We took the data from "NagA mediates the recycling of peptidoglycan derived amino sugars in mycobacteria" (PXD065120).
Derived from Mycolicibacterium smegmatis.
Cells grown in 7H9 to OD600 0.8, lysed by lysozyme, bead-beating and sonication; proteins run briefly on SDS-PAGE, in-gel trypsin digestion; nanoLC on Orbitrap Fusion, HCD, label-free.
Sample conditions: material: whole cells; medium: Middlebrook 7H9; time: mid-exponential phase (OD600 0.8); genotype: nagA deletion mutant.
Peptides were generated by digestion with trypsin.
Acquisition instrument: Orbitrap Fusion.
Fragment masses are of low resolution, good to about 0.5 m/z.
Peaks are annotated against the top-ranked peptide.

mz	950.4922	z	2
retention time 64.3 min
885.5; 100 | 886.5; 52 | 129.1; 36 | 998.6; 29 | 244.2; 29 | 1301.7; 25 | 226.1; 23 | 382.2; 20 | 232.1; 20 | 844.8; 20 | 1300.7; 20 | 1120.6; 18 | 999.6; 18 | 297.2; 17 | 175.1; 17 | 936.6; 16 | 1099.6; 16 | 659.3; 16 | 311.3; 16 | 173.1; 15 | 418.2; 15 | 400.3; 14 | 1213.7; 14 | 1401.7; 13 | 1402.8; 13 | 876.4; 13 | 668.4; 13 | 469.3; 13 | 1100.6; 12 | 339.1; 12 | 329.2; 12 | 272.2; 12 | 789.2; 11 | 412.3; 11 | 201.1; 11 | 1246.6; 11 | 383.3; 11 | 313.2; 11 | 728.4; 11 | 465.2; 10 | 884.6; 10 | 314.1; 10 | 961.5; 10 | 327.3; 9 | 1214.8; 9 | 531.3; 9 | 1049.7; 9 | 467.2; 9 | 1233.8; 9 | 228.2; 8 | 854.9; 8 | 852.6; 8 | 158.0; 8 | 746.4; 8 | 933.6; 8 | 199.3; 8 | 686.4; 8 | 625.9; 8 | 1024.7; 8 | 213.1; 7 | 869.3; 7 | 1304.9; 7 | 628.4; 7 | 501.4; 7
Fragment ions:
mz,ion
129.1,a2
158.0,y1-NH3
175.1,y1
226.1,b3-H2O
232.1,y2
244.2,b3
329.2,a4
339.1,b4-H2O
400.3,a5
418.2,y4
531.3,y5
659.3,y6
885.5,y8
886.5,y8 M+1
998.6,y9
999.6,y9 M+1
1099.6,y10
1100.6,y10 M+1
1300.7,y12
1401.7,y13
1402.8,y13 M+1
Peptide call: GVSIAATSNTLPEQLGEGR (prob. 99%)
Chemical formula: C79H134N24O30 | Monoisotopic mass: 1898.9698 Da | Precursor mass error: +0.0 ppm | Intensity explained: 50% | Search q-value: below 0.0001 | Protein: ATP/GTP-binding integral membrane protein (MSMEG_2788, A0QW31) | Measured neutral mass: 1898.970 Da